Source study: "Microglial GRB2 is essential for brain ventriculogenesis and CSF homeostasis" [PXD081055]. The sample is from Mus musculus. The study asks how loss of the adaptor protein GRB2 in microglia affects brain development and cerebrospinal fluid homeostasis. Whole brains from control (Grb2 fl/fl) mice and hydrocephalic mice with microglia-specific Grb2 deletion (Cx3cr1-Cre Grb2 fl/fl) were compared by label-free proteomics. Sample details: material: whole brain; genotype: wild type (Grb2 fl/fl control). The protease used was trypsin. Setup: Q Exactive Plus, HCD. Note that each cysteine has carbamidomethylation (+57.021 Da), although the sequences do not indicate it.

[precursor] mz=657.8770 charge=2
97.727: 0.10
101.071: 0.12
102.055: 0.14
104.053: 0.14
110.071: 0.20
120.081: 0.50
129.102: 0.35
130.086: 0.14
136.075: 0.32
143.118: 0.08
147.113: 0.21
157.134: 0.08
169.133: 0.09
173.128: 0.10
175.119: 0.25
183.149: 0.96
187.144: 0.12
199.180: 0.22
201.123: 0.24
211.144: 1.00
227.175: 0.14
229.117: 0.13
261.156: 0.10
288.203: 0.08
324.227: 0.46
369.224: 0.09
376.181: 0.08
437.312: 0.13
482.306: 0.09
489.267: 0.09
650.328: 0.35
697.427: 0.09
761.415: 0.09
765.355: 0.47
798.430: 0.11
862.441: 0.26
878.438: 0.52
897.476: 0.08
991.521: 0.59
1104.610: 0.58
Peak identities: y1 = 175.12, y6 = 650.33, y7 = 765.36, y8 = 878.44, y9 = 991.52, y10 = 1104.61, b2 = 211.14, b3 = 324.23, b4 = 437.31, a2 = 183.15, internal-SL-CO = 173.13, internal-II-CO = 199.18, internal-SL = 201.12, internal-II = 227.18, internal-LD = 229.12, immonium M = 104.05
ID: PIILLDSLSGMR
Match probability: 99%
Calculated mass: 1313.7377 Da
Precursor error: +1.3 ppm
Intensity explained: 64%
Cleavages seen: 6 of 11
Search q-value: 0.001
Protein: Deubiquitinating protein VCPIP1 (Vcpip1, Q8CDG3)
Species: Mus musculus
Order not fixed by the main ion series: P1-I2, S7-M11